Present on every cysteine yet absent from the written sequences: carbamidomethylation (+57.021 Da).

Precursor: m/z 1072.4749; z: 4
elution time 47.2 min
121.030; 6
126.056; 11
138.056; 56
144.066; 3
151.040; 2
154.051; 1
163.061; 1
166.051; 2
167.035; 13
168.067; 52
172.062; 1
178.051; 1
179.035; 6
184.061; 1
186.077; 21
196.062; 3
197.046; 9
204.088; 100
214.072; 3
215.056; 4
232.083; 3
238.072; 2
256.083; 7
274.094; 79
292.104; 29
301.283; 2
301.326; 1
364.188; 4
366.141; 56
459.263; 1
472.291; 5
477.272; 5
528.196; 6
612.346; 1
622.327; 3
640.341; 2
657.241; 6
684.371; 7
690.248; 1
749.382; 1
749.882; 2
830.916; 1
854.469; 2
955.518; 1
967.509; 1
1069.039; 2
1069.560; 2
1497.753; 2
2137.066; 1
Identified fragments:
472.29: y4+
684.37: y6+
854.47: y8+
955.52: y9+
364.19: b3+
477.27: b4+
640.34: b5+
459.26: b4-H2O+
622.33: b5-H2O+
612.35: a5+
138.06: HexNAc fragment oxonium
144.07: HexNAc fragment oxonium
168.07: HexNAc-2H2O oxonium
186.08: HexNAc-H2O oxonium
204.09: HexNAc oxonium
366.14: HexHexNAc oxonium
528.20: Hex2HexNAc oxonium
967.51: Y0++
1069.04: Y1++
2137.07: Y1+
Possible identities: {"TVYLYPNQTGLPDPLSR carrying about 2353 Da of N-glycan of unsettled composition": 0.90}
Neutral mass: 4285.870 Da

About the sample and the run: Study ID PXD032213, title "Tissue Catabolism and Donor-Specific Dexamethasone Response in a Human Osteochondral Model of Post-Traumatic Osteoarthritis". Biological source: Homo sapiens. Protease used: trypsin. Instrument: Q Exactive HF-X, HCD.